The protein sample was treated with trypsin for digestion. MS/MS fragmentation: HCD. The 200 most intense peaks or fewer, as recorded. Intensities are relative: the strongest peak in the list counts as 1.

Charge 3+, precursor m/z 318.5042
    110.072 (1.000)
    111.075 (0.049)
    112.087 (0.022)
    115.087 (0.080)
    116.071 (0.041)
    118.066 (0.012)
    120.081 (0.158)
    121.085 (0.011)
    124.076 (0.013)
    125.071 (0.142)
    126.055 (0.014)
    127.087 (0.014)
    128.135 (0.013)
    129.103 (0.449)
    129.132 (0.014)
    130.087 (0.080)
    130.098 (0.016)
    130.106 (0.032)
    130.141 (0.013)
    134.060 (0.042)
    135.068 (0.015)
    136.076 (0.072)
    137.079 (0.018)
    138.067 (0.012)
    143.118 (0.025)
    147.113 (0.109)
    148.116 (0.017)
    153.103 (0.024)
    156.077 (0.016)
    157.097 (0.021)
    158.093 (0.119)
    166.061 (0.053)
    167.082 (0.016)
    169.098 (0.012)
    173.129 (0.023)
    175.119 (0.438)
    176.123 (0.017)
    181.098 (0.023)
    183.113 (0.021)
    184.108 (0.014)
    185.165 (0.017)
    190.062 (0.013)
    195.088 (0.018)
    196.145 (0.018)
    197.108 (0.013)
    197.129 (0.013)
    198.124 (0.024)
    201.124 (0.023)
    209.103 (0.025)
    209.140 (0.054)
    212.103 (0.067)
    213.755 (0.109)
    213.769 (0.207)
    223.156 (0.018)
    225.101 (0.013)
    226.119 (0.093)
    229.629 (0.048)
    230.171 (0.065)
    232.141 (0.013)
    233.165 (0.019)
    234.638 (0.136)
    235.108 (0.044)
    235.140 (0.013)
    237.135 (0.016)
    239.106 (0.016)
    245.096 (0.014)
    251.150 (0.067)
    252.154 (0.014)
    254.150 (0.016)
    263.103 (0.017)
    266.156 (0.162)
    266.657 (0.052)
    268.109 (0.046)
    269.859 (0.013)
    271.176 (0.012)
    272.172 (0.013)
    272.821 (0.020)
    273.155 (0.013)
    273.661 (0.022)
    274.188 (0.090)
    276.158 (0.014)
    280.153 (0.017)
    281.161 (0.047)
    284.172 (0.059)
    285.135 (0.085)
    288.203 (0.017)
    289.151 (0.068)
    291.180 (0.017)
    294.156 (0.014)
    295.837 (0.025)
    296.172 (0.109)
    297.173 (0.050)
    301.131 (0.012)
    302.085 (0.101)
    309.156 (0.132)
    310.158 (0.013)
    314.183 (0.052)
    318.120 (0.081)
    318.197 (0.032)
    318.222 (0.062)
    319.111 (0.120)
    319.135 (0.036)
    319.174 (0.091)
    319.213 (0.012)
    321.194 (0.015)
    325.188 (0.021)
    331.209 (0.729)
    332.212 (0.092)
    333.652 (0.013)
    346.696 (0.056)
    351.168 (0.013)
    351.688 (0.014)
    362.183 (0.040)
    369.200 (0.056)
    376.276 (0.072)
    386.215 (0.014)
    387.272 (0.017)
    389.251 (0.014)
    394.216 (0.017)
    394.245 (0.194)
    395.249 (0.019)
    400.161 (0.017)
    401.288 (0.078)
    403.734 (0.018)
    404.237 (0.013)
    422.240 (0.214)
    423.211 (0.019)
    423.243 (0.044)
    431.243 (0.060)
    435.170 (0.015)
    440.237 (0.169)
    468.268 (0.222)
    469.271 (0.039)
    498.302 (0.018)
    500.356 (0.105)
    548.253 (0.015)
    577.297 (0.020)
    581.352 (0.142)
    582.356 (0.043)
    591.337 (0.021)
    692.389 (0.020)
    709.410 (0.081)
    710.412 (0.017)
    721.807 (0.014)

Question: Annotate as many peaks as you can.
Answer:
* 175.119 = y1
* 274.188 = y2
* 331.209 = y3
* 468.268 = y4
* 234.638 = y4 2+
* 581.352 = y5
* 291.180 = y5 2+
* 709.410 = y6
* 403.734 = y7 2+
* 245.096 = b2
* 158.093 = y1-NH3
* 314.183 = y3-NH3
* 692.389 = y6-NH3
* 346.696 = y6-NH3 2+
* 181.098 = b2-CH4SO
* 309.156 = b3-CH4SO
* 422.240 = b4-CH4SO
* 297.173 = parent-CH4SO 3+
* 129.103 = int(GV-CO)
* 157.097 = int(GV)
* 195.088 = int(HG)
* 198.124 = int(PQ-CO)
* 223.156 = int(LH-CO)
* 226.119 = int(PQ)
* 251.150 = int(LH)
* 294.156 = int(HGV)
* 110.072 = Imm-H
* 112.087 = Imm-R-NH3
* 111.075 = Imm-H M+1
* 176.123 = y1 M+1
* 235.140 = y4 2+ M+1
* 252.154 = int(LH) M+1
* 310.158 = b3-CH4SO M+1
* 332.212 = y3 M+1
* 404.237 = y7 2+ M+1
* 423.243 = b4-CH4SO M+1
* 469.271 = y4 M+1
* 582.356 = y5 M+1
* 710.412 = y6 M+1

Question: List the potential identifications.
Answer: M[Oxidation]PQLHGVR
Estimated confidence: firm

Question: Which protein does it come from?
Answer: ORM1-like protein 1 (ORMDL1, Q9P0S3, Homo sapiens), residues 139 to 146.